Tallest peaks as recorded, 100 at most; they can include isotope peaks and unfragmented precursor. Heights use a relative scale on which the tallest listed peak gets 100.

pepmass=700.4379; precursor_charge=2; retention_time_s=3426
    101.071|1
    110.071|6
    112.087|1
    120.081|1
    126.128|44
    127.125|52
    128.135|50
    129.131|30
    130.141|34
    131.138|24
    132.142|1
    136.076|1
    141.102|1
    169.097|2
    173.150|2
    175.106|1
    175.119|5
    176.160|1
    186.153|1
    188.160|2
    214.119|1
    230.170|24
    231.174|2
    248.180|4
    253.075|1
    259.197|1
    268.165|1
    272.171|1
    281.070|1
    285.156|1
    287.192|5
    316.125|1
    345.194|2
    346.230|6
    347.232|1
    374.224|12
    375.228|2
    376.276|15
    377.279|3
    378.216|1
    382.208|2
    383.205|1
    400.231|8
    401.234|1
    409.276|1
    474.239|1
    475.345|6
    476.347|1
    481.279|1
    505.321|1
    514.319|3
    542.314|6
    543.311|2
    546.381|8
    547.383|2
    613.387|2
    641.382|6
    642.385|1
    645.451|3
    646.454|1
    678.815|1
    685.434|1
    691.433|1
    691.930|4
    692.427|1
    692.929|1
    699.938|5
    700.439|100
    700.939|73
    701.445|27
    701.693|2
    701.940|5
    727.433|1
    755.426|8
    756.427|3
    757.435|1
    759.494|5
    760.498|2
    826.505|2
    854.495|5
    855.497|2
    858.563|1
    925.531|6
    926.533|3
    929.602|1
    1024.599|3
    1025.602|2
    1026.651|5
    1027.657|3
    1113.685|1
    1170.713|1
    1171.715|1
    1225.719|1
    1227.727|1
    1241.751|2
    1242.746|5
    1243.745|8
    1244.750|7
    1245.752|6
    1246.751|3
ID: [TMT6plex]-GSPAVNVAVK[TMT6plex] (confidence 99%)
Modifications: a TMT 6/10/11-plex tag on the N-terminus and a TMT 6/10/11-plex tag on K10; Calculated mass: 1398.8600 Da; Share of listed intensity explained: 87%; Bond coverage: 9 of 9; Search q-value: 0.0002; Organism: Canis lupus
Fragment matches: reporter 126.128 | reporter 127.125 | reporter 128.135 | reporter 129.131 | reporter 130.141 | reporter 131.138 | reporter isotope 132.142 | int(PA-CO) 141.102 | int(PA) 169.097 | int(VN) 214.119 | whole tag 230.170 | whole tag isotope 231.174 | a1 259.197 | int(PAV) 268.165 | int(AVN) 285.156 | b1 287.192 | a2 346.230 | a2 isotope 347.232 | b2 374.224 | b2 isotope 375.228 | y1 376.276 | y1 isotope 377.279 | int(PAVN) 382.208 | y2 475.345 | y2 isotope 476.347 | int(PAVNV) 481.279 | y8-NH3++ 505.321 | a4 514.319 | b4 542.314 | y3 546.381 | y3 isotope 547.383 | a5 613.387 | b5 641.382 | b5 isotope 642.385 | y4 645.451 | y4 isotope 646.454 | prec-H2O++ 691.433 | prec-NH3++ 691.930 | prec-NH3++ isotope 692.427 | prec-NH3++ 2nd isotope 692.929 | prec++ 700.439 | prec++ isotope 700.939 | prec++ 2nd isotope 701.445 | prec++ 3rd isotope 701.940 | a6 727.433 | b6 755.426 | b6 isotope 756.427 | b6 2nd isotope 757.435 | y5 759.494 | y5 isotope 760.498 | b7 854.495 | b7 isotope 855.497 | y6 858.563 | b8 925.531 | b8 isotope 926.533 | y7 929.602 | b9 1024.599 | b9 isotope 1025.602 | y8 1026.651 | y8 isotope 1027.657 | y9 1113.685

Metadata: Biological source: Canis lupus. Recorded for this sample: material: serum. Protease used: trypsin. Instrument of acquisition: Q Exactive.